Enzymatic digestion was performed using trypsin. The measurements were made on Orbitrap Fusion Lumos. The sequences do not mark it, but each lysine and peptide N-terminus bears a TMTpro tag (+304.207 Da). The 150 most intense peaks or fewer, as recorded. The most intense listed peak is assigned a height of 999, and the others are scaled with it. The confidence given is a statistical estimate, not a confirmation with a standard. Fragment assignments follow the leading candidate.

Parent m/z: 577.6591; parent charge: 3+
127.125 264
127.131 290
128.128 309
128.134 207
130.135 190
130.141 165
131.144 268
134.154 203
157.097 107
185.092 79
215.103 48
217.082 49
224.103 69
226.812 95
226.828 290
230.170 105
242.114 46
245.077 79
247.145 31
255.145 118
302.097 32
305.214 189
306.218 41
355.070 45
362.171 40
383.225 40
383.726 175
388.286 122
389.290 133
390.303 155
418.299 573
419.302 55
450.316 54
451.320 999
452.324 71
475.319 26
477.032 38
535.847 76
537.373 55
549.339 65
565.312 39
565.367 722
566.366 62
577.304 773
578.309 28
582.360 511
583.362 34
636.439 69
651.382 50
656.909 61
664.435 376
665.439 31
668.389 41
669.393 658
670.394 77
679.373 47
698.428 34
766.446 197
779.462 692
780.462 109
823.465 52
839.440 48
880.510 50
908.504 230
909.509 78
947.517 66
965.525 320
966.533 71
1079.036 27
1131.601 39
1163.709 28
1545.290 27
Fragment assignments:
| m/z | ion |
|---|---|
| 451.320 | y1+ |
| 565.367 | b2+ |
| 779.462 | b4+ |
| 669.393 | y3+ |
| 418.299 | b1+ |
| 582.360 | y2+ |
| 664.435 | b3+ |
| 965.525 | b6+ |
| 128.128 | reporter |
| 127.131 | reporter |
| 131.144 | reporter |
| 127.125 | reporter |
| 908.504 | b5+ |
| 128.134 | reporter |
| 134.154 | reporter |
| 766.446 | y4+ |
| 130.135 | reporter |
| 305.214 | intact tag |
| 383.726 | y4++ |
| 130.141 | reporter |
| 390.303 | a1+ |
| 780.462 | b4+ isotope |
| 157.097 | PS-CO internal |
| 245.077 | DE internal |
| 185.092 | PS internal |
| 909.509 | b5+ isotope |
| 670.394 | y3+ isotope |
| 452.324 | y1+ isotope |
| 966.533 | b6+ isotope |
| 224.103 | GPS-H2O internal |
| 636.439 | a3+ |
| 947.517 | b6-H2O+ |
| 566.366 | b2+ isotope |
| 419.302 | b1+ isotope |
| 537.373 | a2+ |
| 823.465 | y5+ |
| 880.510 | a5+ |
| 651.382 | y3-H2O+ |
| 217.082 | DE-CO internal |
| 215.103 | VD internal |
| 242.114 | GPS internal |
| 306.218 | intact tag isotope |
| 362.171 | FVD internal |
| 1131.601 | b8-H2O+ |
| 583.362 | y2+ isotope |
| 302.097 | DEG internal |
| 665.439 | b3+ isotope |
| 247.145 | FV internal |
Peptide matches: {"IFVDEGPSMK": 0.99}
Modifications: only the fixed ones; Explained intensity: 80%; Cleavages seen: 9 of 9; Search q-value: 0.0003; Measured neutral mass: 1729.955 Da